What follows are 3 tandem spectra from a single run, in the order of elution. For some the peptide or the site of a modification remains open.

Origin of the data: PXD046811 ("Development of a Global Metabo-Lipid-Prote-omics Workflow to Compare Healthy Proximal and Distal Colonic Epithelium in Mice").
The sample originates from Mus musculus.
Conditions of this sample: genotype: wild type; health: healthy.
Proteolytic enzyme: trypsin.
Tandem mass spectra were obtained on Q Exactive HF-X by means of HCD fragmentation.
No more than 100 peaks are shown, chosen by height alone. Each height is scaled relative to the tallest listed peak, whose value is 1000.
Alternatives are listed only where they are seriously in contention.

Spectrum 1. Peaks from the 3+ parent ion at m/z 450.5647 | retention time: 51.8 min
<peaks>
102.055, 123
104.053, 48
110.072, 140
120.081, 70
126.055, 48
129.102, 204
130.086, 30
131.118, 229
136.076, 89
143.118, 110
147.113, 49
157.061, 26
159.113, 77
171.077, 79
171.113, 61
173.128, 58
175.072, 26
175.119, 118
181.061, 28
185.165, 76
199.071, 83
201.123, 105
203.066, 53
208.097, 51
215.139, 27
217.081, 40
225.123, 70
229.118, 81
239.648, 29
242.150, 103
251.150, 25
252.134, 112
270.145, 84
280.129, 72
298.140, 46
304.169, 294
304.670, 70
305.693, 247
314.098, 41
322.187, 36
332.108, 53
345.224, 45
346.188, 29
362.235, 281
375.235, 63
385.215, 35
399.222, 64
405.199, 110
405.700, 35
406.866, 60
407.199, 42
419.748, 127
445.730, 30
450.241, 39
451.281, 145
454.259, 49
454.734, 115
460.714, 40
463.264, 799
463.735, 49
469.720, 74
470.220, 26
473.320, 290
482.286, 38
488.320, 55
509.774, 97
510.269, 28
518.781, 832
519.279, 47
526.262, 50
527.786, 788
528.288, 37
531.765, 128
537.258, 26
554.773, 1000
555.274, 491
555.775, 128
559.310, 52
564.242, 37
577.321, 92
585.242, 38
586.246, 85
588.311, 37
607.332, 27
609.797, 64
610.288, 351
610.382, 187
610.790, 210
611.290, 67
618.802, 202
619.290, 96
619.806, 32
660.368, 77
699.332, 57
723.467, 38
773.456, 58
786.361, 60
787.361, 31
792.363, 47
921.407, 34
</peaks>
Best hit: LQGLESDERFR [near certain]
Chemical formula: C57H92N18O20
Backbone bonds with an ion: 9 of 10
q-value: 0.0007
Neutral mass: 1348.672 Da
Specificity: one end was not made by the enzyme
Peaks accounted for:
- 175.119: y_1
- 322.187: y_2
- 239.648: y_3++
- 607.332: y_4
- 304.169: y_4++
- 405.199: y_6++
- 469.720: y_7++
- 526.262: y_8++
- 554.773: y_9++
- 618.802: y_10++
- 242.150: b_2
- 792.363: y_6-NH3
- 921.407: y_7-NH3
- 460.714: y_7-H2O++
- 609.797: y_10-H2O++
- 610.288: y_10-NH3++
- 225.123: b_2-NH3
- 314.098: internal-ESD-H2O
- 332.108: internal-ESD
- 102.055: Imm-E
- 120.081: Imm-F
- 304.670: y_4++ M+1
- 405.700: y_6++ M+1
- 470.220: y_7++ M+1
- 555.274: y_9++ M+1
- 555.775: y_9++ M+2
- 610.790: y_10-NH3++ M+1
- 611.290: y_10-NH3++ M+2

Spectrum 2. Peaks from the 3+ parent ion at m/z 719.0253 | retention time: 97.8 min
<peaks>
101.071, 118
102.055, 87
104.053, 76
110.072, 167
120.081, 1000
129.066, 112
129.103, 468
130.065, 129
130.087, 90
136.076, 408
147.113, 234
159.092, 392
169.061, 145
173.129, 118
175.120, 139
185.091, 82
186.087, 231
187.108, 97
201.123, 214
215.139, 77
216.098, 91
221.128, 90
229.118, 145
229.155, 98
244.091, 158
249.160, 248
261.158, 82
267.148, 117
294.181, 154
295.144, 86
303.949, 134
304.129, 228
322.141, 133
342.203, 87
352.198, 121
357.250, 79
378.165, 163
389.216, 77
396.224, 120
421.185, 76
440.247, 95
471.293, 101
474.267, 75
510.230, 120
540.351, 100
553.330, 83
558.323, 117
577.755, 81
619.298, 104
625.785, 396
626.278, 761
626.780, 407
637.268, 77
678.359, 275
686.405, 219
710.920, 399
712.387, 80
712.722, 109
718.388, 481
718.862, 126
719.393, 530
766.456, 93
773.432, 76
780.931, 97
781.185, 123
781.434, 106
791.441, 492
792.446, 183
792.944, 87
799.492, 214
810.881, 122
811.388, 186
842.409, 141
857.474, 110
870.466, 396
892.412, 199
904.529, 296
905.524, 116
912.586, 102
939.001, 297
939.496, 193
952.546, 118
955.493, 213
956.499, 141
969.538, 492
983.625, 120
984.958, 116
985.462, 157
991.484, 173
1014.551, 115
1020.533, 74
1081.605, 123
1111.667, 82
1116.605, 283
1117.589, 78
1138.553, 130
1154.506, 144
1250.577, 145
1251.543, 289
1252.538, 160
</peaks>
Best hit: THLPTQLLPPSFWTN(deam)NC(cam)K [likely]
Neutral mass: 2154.054 Da
Peaks accounted for:
- 147.113: y_1
- 421.185: y_3
- 637.268: y_5
- 1154.506: y_9
- 577.755: y_9++
- 1251.543: y_10
- 626.278: y_10++
- 352.198: b_3
- 678.359: b_6
- 791.441: b_7
- 396.224: b_7++
- 904.529: b_8
- 129.103: y_1-H2O
- 130.087: y_1-NH3
- 773.432: b_7-H2O
- 1081.605: b_10-NH3
- 440.247: internal-LPTQ
- 101.071: Imm-Q
- 110.072: Imm-H
- 120.081: Imm-F
- 159.092: Imm-W
- 626.780: y_10++ M+1
- 792.446: b_7 M+1
- 1252.538: y_10 M+1

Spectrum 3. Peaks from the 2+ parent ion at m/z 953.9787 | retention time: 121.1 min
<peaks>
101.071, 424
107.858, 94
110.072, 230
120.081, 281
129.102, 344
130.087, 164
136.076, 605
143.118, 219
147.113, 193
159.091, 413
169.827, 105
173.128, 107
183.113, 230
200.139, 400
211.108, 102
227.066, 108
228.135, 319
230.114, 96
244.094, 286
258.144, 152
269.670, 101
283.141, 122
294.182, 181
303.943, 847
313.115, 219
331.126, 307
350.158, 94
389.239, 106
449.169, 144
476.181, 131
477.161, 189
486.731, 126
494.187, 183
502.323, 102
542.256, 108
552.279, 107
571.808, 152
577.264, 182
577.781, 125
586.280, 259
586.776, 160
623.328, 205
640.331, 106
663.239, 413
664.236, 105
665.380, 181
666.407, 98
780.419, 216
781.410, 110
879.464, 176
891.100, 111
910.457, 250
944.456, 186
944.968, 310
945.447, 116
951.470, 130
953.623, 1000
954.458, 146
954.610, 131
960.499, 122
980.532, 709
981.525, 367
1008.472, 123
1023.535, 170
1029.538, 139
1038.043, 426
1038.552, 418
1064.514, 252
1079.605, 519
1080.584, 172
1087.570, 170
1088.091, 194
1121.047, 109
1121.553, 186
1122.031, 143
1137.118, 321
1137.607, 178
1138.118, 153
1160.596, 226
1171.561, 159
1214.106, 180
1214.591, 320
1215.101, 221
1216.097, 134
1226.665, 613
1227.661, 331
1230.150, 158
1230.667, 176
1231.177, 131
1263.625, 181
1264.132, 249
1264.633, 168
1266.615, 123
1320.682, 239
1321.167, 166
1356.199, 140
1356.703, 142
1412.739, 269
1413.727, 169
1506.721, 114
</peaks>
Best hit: QDSYWFVTVDYLLEK selected as M+1 [very likely]
Chemical formula: C91H128N18O27
Backbone bonds with an ion: 11 of 14
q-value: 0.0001
Neutral mass: 1905.943 Da (M+1 peak)
Peaks accounted for:
- 147.113: y_1
- 389.239: y_3
- 502.323: y_4
- 665.380: y_5
- 780.419: y_6
- 980.532: y_8
- 1079.605: y_9
- 1226.665: y_10
- 1412.739: y_11
- 244.094: b_2
- 331.126: b_3
- 494.187: b_4
- 129.102: y_1-H2O
- 130.087: y_1-NH3
- 258.144: y_2-H2O
- 227.066: b_2-NH3
- 313.115: b_3-H2O
- 476.181: b_4-H2O
- 477.161: b_4-NH3
- 663.239: b_5-NH3
- 101.071: a_1
- 944.456: precursor-H2O++
- 944.968: precursor-NH3++
- 120.081: Imm-F
- 136.076: Imm-Y
- 159.091: Imm-W
- 664.236: b_5-NH3 M+1
- 1227.661: y_10 M+1